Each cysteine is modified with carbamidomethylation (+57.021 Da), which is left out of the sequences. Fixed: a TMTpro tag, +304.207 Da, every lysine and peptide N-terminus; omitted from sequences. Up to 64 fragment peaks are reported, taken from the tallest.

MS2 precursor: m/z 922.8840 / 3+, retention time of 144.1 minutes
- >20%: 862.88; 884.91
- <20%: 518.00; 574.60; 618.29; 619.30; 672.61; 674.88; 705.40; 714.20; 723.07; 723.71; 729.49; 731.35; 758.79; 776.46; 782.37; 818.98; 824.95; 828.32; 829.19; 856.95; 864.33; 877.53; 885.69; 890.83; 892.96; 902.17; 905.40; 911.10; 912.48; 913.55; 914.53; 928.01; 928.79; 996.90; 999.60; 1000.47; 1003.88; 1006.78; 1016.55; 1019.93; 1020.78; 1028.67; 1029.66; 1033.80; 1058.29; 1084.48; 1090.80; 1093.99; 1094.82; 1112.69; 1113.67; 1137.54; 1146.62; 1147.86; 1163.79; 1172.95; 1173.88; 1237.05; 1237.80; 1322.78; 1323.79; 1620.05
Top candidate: KTPVLPVTPILSPSFSAQLY 99%
Modified residues: only the fixed ones; Calculated mass: 2765.6228 Da; Error: +2.6 ppm; Bonds covered: 12 of 19; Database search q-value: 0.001; From protein: Phosphatidylinositol 4-phosphate 3-kinase C2 domain-containing subunit alpha (PIK3C2A, O00443); Observed mass: 2765.630 Da
Annotated peaks: 518.00 (b4++), 574.60 (b5++), 672.61 (b7++), 723.07 (b8++), 828.32 (b10++), 862.88 (b19+++), 884.91 (b11++), 912.48 (y8), 913.55 (y8 isotope), 999.60 (y9), 1000.47 (y9 isotope), 1093.99 (b15++), 1137.54 (b16++), 1147.86 (b5), 1163.79 (b17-H2O++), 1172.95 (b17++), 1237.05 (b18++), 1322.78 (y12), 1323.79 (y12 isotope)

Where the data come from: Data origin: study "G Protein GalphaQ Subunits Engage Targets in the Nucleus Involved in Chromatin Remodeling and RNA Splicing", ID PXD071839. The analysed material came from Homo sapiens. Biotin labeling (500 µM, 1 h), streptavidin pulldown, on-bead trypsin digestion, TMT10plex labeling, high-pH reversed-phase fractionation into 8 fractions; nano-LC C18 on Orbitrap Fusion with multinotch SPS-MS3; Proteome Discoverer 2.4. The sample: strain: HEK293A; material: cells; extract: streptavidin pulldown of biotinylated proteins; multiplexed conditions: Galphaq(Q209L)-TurboID, Galphaq(wild type)-TurboID, TurboID-CaaX control. For digestion, trypsin was used. MS/MS on Orbitrap Fusion, fragmentation by CID. The fragment scans are low resolution (about ±0.5 m/z).